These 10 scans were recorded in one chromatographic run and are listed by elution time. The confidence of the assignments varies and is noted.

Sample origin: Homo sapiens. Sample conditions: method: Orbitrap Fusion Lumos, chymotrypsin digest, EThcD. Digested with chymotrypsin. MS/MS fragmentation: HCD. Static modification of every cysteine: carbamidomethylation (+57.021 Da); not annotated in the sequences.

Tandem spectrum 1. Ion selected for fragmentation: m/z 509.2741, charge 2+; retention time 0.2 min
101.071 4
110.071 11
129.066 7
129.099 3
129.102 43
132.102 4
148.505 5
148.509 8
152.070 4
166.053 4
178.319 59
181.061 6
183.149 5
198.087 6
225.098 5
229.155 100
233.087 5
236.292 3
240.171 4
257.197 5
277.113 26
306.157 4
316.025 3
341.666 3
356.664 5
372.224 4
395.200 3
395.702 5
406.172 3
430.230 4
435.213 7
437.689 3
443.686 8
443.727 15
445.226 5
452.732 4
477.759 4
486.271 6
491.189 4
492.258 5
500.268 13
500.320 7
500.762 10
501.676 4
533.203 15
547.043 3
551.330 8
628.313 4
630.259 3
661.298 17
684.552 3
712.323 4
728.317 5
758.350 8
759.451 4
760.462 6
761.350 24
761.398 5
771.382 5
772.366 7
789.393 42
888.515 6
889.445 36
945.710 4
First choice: KKDKCEPL
Est. probability: 95%
Other possibilities: -
Intensity explained: 48%
Neutral mass: 1016.534 Da
Order not shown by the fragments: C5-E6
Marked peaks: 229.155: y2, 789.393: b6, 889.445: y7, 761.350: y6, 443.727: b7(2+), 533.203: internal-DKCE, 500.268: precursor-18(2+), 500.762: precursor-17(2+), 772.366: b6-17, 435.213: b7-17(2+), 500.320: b4, 771.382: b6-18, 761.398: a6, 445.226: y7(2+), 257.197: b2, 132.102: y1, 240.171: b2-17, 628.313: y5-18, 372.224: b3, 395.200: b6(2+)

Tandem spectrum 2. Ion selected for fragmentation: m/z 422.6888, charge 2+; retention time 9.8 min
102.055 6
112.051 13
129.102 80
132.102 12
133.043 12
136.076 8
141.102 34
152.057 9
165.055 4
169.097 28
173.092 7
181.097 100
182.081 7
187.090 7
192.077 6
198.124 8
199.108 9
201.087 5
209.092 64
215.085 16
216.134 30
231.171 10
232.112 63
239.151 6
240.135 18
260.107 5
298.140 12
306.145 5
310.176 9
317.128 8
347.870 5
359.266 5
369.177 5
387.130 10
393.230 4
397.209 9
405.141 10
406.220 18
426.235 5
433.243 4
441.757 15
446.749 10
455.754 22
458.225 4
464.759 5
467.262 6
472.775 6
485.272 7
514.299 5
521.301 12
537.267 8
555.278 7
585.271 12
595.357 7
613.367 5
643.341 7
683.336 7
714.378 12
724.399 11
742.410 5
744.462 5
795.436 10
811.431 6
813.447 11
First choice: CVGMSKY
Est. probability: 80%
Other possibilities: -
Neutral mass: 843.363 Da
Marked peaks: 232.112: a2, 585.271: y5, 133.043: a1, 397.209: y3, 310.176: y2, 136.076: imm Y, 317.128: b3, 182.081: y1, 260.107: b2

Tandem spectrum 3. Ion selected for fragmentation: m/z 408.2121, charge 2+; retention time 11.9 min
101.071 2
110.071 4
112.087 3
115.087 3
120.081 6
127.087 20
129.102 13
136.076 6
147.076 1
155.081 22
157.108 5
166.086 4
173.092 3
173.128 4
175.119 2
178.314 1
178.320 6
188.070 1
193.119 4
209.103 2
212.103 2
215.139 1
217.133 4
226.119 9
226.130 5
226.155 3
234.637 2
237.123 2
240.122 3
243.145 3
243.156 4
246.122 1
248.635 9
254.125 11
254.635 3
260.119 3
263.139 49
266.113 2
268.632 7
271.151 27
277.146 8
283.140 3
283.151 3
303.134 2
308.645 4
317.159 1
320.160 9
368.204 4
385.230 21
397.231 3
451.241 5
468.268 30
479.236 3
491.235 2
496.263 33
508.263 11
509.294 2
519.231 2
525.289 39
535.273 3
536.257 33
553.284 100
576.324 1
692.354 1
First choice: RNPQGPF
Est. probability: 85%
Other possibilities: -
Intensity explained: 76%
Taxon: Homo sapiens
Neutral mass: 814.410 Da
Order not shown by the fragments: R1-N2
Marked peaks: 553.284: b5, 263.139: y2, 525.289: a5, 496.263: b4, 536.257: b5-17, 468.268: a4, 271.151: b2, 155.081: internal-GP, 127.087: internal-GP-28, 254.125: b2-17, 226.119: internal-PQ, 320.160: y3, 248.635: b4(2+), 277.146: b5(2+), 268.632: b5-17(2+), 120.081: imm F, 243.156: a2, 166.086: y1, 368.204: b3, 535.273: b5-18, 479.236: b4-17, 112.087: imm R-17, 240.122: b4-17(2+), 283.140: internal-PQG, 212.103: internal-NP, 101.071: imm Q, 317.159: b6-17(2+)

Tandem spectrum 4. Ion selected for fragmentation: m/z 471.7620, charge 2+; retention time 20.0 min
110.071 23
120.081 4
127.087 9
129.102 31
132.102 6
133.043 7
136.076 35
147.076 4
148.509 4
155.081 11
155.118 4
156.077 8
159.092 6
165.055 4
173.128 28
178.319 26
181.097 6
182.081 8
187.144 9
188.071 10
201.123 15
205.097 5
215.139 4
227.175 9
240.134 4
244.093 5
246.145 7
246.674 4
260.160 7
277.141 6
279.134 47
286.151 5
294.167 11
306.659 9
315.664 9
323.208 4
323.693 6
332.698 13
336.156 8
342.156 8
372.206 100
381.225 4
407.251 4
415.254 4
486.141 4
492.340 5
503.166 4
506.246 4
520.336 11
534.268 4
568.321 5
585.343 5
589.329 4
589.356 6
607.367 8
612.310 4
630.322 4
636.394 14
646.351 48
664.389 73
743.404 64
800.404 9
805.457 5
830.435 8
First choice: HRLLSGPY
Est. probability: 98%
Other possibilities: -
Intensity explained: 34%
Taxon: Homo sapiens
Neutral mass: 941.509 Da
Order not shown by the fragments: none
Marked peaks: 664.389: b6, 279.134: y2, 136.076: imm Y, 110.071: imm H, 636.394: a6, 332.698: b6(2+), 294.167: b2, 520.336: b4, 336.156: y3, 607.367: b5, 182.081: y1, 589.356: b5-18, 277.141: b2-17, 323.693: b6-18(2+), 805.457: y7, 492.340: a4, 381.225: b7(2+), 407.251: b3

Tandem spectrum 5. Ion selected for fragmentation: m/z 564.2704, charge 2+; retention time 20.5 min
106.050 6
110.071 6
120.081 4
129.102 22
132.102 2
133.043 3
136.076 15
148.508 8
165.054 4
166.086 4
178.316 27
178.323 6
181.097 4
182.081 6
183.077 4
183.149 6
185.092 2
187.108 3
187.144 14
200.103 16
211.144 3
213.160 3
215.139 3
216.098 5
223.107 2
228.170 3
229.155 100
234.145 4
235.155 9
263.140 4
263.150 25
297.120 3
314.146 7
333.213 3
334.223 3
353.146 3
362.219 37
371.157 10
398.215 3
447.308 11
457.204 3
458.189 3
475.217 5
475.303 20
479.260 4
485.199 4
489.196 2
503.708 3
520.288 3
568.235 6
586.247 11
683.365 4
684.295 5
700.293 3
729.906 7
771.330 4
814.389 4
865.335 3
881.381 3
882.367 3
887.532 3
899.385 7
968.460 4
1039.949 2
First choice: AQNPSGESQPL
Est. probability: 95%
Other possibilities: -
Intensity explained: 36%
Taxon: Homo sapiens
Neutral mass: 1126.526 Da
Order not shown by the fragments: A1-Q2, P4-E7
Marked peaks: 229.155: y2, 200.103: b2, 586.247: internal-PSGESQ, 371.157: internal-PSGE, 314.146: b3, 899.385: b9, 684.295: b7, 183.077: b2-17, 771.330: b8, 814.389: y8, 882.367: b9-17, 458.189: internal-PSGES, 881.381: b9-18, 297.120: b3-17, 211.144: y2-18, 132.102: y1

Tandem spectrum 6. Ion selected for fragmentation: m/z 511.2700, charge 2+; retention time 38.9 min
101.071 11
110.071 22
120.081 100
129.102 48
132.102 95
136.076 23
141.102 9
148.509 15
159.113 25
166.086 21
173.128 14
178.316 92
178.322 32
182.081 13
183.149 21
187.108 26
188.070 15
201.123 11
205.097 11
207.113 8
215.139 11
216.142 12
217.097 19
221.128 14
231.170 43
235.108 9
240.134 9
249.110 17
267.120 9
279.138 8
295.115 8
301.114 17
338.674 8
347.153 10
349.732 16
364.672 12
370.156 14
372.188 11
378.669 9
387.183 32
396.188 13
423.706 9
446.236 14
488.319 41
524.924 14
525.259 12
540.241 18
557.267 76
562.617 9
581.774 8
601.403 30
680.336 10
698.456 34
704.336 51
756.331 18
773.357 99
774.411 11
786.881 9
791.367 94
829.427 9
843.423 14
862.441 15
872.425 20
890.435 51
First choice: KQDGQFSVL
Est. probability: 90%
Other possibilities: -
Intensity explained: 54%
Taxon: Bos taurus
Neutral mass: 1020.525 Da
Order not shown by the fragments: K1-D3, G4-Q5
Marked peaks: 120.081: imm F, 773.357: b7-18, 132.102: y1, 791.367: b7, 557.267: b5, 890.435: b8, 704.336: b6, 231.170: y2, 387.183: b7-18(2+), 187.108: internal-SV, 159.113: internal-SV-28, 872.425: b8-18, 217.097: internal-FS-18, 540.241: b5-17, 301.114: internal-QDG, 862.441: a8, 396.188: b7(2+), 101.071: imm Q, 372.188: b3, 235.108: internal-FS, 240.134: b2-17, 207.113: internal-FS-28, 279.138: b5(2+)

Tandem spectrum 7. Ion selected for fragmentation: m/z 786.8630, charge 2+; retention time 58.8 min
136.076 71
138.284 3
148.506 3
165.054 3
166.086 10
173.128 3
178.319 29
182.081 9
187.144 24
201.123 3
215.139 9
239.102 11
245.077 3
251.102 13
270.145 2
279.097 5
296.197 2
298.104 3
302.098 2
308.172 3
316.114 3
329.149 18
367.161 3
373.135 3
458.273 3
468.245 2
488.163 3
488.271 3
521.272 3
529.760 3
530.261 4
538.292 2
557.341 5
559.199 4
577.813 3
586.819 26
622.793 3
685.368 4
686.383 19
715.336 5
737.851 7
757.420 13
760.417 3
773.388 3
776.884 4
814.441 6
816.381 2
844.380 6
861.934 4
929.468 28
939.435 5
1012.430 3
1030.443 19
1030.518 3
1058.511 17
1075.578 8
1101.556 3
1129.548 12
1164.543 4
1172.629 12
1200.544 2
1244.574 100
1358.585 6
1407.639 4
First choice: none found
Neutral mass: 1571.711 Da

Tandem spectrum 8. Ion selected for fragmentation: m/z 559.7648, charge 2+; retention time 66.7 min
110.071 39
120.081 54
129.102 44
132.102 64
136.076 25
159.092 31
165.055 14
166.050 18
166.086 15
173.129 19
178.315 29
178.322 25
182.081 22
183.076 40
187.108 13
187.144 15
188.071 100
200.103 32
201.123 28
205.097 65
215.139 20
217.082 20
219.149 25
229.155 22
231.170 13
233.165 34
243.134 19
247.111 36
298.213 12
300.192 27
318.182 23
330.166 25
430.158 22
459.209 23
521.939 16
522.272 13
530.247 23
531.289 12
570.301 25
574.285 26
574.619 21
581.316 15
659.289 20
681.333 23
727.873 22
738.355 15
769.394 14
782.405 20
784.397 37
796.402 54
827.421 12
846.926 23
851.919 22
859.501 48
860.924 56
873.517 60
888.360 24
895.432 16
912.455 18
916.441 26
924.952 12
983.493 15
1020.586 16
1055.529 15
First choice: TDLEAENDVL
Est. probability: 90%
Other possibilities: -
Intensity explained: 12%
Taxon: Homo sapiens
Neutral mass: 1117.515 Da
Order not shown by the fragments: T1-D2, N7-D8
Marked peaks: 132.102: y1, 330.166: b3, 888.360: b8, 530.247: b5, 459.209: b4, 217.082: b2, 659.289: b6, 231.170: y2

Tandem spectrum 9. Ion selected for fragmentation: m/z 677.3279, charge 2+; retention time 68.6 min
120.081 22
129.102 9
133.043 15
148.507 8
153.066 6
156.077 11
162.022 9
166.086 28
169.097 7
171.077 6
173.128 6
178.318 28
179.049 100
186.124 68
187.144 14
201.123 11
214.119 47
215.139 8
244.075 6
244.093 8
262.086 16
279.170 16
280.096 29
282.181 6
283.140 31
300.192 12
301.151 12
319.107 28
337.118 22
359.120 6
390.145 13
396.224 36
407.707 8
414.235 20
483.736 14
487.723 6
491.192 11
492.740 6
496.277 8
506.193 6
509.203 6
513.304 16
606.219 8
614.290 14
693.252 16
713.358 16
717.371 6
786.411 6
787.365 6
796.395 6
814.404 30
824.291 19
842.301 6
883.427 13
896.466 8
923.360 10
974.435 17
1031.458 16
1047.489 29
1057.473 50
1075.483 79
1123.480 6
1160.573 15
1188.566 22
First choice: GGEDVRVTCTLF
Est. probability: 99%
Other possibilities: -
Intensity explained: 35%
Taxon: Bos taurus
Neutral mass: 1352.641 Da
Order not shown by the fragments: G1-E3
Marked peaks: 1075.483: b10, 1057.473: b10-18, 814.404: b8, 1047.489: a10, 166.086: y1, 120.081: imm F, 1188.566: b11, 974.435: b9, 279.170: y2, 713.358: b7, 133.043: imm C(cam), 1160.573: a11, 614.290: b6, 244.093: b3, 896.466: y7, 407.707: b8(2+), 359.120: b4, 786.411: a8, 487.723: b9(2+), 796.395: b8-18

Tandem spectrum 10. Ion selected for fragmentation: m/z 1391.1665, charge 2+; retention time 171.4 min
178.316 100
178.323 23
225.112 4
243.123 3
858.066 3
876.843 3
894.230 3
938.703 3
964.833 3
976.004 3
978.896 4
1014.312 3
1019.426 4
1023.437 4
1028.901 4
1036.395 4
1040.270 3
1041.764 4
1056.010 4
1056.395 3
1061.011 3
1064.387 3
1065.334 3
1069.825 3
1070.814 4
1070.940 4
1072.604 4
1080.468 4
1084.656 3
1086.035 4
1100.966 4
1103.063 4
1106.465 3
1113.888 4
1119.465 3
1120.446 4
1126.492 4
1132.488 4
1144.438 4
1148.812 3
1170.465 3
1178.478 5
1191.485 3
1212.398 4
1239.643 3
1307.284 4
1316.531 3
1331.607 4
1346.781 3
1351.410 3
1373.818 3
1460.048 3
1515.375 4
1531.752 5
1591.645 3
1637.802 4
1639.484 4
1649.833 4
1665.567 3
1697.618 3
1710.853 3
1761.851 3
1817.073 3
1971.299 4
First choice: no reliable match
Neutral mass: 2780.318 Da